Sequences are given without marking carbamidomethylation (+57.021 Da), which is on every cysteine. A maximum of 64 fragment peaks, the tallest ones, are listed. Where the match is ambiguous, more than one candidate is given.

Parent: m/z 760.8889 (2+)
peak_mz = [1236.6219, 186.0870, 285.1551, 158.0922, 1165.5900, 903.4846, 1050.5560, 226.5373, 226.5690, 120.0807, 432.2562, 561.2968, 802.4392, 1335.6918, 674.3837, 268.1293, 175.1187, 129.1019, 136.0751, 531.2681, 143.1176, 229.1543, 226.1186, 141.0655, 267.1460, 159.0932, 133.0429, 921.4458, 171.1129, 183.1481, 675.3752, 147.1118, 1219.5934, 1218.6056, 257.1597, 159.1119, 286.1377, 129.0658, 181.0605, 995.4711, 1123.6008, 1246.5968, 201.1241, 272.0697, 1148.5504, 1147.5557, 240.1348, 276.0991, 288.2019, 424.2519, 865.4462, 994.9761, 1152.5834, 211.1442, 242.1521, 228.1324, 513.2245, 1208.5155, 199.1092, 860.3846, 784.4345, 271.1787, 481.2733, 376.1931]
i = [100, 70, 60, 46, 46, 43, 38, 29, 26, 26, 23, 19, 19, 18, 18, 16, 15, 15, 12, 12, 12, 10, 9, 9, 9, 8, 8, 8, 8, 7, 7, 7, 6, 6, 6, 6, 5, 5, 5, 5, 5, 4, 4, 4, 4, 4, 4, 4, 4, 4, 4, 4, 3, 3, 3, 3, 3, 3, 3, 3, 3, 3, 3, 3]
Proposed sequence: NAVADFTQIEGSIR
Chance of being right: 0.99
Bonds covered: 11 of 13 | Observed mass: 1519.763 Da
Annotated peaks: Imm-F (120.0807); int. AV-CO (143.1176); a(2) (158.0922); int. AV (171.1129); y(1) (175.1187); b(2) (186.0870); int. SI (201.1241); a(3) (257.1597); b(3)-H2O (267.1460); b(3)-NH3 (268.1293); y(2)-NH3 (271.1787); b(3) (285.1551); int. VAD (286.1377); y(2) (288.2019); y(4) (432.2562); y(5) (561.2968); y(6) (674.3837); y(7)-H2O (784.4345); y(7) (802.4392); y(8) (903.4846); y(9) (1050.5560); y(10)-NH3 (1148.5504); y(10) (1165.5900); y(11)-H2O (1218.6056); y(11)-NH3 (1219.5934); y(11) (1236.6219); y(12) (1335.6918)

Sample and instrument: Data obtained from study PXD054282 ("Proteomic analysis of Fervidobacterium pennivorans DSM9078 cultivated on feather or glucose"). The specimen is from Fervidobacterium pennivorans DSM 9078. Digestion: trypsin. Which instrument? Orbitrap Exploris 480.